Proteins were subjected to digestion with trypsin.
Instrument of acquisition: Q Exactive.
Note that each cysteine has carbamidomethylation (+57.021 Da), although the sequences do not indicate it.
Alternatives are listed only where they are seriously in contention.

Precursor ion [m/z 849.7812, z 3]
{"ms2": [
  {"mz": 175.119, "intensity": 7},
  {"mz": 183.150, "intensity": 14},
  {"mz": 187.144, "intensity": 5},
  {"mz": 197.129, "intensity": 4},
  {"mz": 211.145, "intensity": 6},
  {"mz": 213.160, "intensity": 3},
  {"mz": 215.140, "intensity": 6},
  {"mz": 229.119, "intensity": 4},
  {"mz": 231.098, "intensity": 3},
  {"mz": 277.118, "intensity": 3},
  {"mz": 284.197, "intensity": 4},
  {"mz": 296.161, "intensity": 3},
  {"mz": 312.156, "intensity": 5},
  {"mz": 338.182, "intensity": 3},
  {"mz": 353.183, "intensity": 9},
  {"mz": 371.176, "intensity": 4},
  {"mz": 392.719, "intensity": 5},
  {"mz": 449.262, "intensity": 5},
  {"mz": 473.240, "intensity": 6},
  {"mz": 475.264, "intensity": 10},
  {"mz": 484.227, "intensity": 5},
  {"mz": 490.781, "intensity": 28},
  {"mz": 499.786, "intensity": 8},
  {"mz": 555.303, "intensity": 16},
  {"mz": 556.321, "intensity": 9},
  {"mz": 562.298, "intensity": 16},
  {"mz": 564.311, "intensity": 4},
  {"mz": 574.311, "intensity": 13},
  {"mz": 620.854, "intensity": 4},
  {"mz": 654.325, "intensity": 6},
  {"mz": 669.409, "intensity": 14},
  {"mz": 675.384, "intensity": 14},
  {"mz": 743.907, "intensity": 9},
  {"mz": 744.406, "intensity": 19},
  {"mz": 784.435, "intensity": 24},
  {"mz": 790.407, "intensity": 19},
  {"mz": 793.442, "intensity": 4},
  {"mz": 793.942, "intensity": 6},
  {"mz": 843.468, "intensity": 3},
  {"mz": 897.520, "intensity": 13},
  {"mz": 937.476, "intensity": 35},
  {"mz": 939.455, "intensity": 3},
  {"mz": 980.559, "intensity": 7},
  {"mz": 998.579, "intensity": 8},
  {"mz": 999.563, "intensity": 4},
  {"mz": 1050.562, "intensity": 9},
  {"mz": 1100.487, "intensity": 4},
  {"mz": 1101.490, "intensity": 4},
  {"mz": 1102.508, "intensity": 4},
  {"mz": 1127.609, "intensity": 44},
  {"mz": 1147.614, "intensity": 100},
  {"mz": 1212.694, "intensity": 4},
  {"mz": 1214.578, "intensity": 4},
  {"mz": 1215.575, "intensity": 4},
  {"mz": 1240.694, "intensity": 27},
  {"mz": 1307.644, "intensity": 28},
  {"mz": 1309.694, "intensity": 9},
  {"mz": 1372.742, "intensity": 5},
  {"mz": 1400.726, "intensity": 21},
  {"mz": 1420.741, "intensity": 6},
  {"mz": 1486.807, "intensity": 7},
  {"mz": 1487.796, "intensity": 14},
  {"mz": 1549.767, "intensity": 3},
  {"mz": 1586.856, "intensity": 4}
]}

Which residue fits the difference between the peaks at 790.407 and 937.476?
The gap equals 147.069 and corresponds to phenylalanine (F), which has a residue mass of 147.068.

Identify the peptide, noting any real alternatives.
RGGVSVIDLTELCPIFDISGTAAR (prob. 99%)

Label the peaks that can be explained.
1147.614  y11
1127.609  b11
937.476  y9
490.781  b10-H2O^2
1307.644  y12
1240.694  b12
784.435  b8
1400.726  b13
790.407  y8
555.303  b11-H2O^2
562.298  y6
675.384  y7
183.150  int(PI-CO)
669.409  b7
574.311  y11^2
897.520  b9
475.264  y5
556.321  b6
1050.562  y10
499.786  b10^2
980.559  b10-H2O
175.119  y1
1420.741  y13
654.325  y12^2
473.240  int(PIFD)
211.145  int(PI)
215.140  int(LT)
449.262  b9^2
187.144  int(LT-CO)
392.719  b8^2
1212.694  a12
620.854  b12^2
229.119  int(ID)
371.176  int(LCP)
197.129  int(LT-H2O)
564.311  b11^2
1549.767  y14
231.098  int(TE)
213.160  int(VI)

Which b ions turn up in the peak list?
b6, b7, b8, b9, b10, b11, b12 and b13.